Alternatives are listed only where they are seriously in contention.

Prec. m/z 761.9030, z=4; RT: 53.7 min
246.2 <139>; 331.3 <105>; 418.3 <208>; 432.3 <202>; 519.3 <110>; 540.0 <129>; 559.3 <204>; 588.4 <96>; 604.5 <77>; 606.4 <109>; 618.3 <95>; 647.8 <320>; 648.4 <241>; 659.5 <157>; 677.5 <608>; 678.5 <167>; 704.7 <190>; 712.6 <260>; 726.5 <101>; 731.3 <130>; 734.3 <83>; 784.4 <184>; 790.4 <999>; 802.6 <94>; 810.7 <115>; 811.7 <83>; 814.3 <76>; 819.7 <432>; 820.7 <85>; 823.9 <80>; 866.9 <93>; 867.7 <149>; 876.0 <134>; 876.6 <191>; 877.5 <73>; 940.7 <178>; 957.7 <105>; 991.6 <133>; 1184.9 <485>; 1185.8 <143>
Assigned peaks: {"331.3": "y3", "559.3": "y5", "991.6": "y6", "540.0": "y7++", "604.5": "y8++", "712.6": "y10++", "819.7": "y12++", "940.7": "y14++", "1184.9": "y18++", "790.4": "y18+++", "418.3": "b1", "519.3": "b2", "606.4": "b3", "677.5": "b4", "588.4": "b3-H2O", "659.5": "b4-H2O", "802.6": "b12-H2O++", "647.8": "y9++ or b9++", "866.9": "b13-H2O++ or y13-H2O++", "876.0": "y13++ or b13++", "678.5": "b4 isotope"}
Peptide: (+304.21)-ITSAPDM(+15.99)EEILTESESK(+304.21)LDGVR (confident, 99%)
Modified residues: an iTRAQ 8-plex tag on the N-terminus, oxidation on M7 and an iTRAQ 8-plex tag on K17 | Chemical formula: C115[13C]14H218N32[15N]2O47S | Theoretical neutral mass: 3043.5845 Da | Precursor mass error: -0.5 ppm | Share of listed intensity explained: 67% | From protein: Translin-associated protein X (Tsnax, Q9JHB5) | Protein positions: 77-98 | Precursor neutral mass: 3043.583 Da | Order not shown by the fragments: P5-E8, E9-I10, L11-T12, E13-S14, L18-D19, G20-R22

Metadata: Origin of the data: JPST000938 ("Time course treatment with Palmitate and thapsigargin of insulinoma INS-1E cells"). Sample origin: Rattus rattus. Digestion enzyme: trypsin. Recorded with CID fragmentation (instrument: LTQ Orbitrap Velos). Fragment m/z values are accurate only to about 0.5.